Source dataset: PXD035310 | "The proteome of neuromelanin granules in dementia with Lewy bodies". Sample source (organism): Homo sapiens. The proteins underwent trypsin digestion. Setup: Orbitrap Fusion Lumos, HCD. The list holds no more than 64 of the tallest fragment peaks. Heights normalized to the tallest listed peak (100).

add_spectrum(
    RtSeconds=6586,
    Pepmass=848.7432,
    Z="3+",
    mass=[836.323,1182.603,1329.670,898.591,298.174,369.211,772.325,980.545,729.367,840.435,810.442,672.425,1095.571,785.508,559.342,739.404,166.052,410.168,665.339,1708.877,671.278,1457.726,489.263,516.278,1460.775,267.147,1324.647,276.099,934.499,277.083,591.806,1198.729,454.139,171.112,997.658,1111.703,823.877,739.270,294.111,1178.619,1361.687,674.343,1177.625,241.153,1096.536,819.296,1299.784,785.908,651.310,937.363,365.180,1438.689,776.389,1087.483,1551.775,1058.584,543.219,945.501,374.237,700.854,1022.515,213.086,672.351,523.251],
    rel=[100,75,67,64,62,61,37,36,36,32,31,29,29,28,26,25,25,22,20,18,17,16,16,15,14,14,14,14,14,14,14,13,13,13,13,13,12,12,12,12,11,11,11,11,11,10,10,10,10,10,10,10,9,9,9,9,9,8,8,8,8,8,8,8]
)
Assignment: FFDIQLGIKDPSVFTPPSTC(cam)QM(ox)
Conf.: very high
Could also be: none
Modifications: carbamidomethylation on C20 and oxidation on M22 | Mass error: +0.1 ppm | Measured neutral mass: 2543.208 Da
What each peak is:
166.052 → y(1)
267.147 → a(2)
276.099 → y(2)-H2O
277.083 → y(2)-NH3
294.111 → y(2)
410.168 → b(3)
454.139 → y(3)
523.251 → b(4)
543.219 → int(PPSTC(cam))
651.310 → b(5)
671.278 → int(PPSTC(cam)Q)
672.351 → b(12)-H2O++
739.270 → y(6)
772.325 → y(7)-CH4SO
819.296 → y(7)-NH3
836.323 → y(7)
934.499 → b(8)
937.363 → y(8)
1177.625 → b(10)
1178.619 → b(10) isotope
1361.687 → b(12)
1460.775 → b(13)
1708.877 → b(15)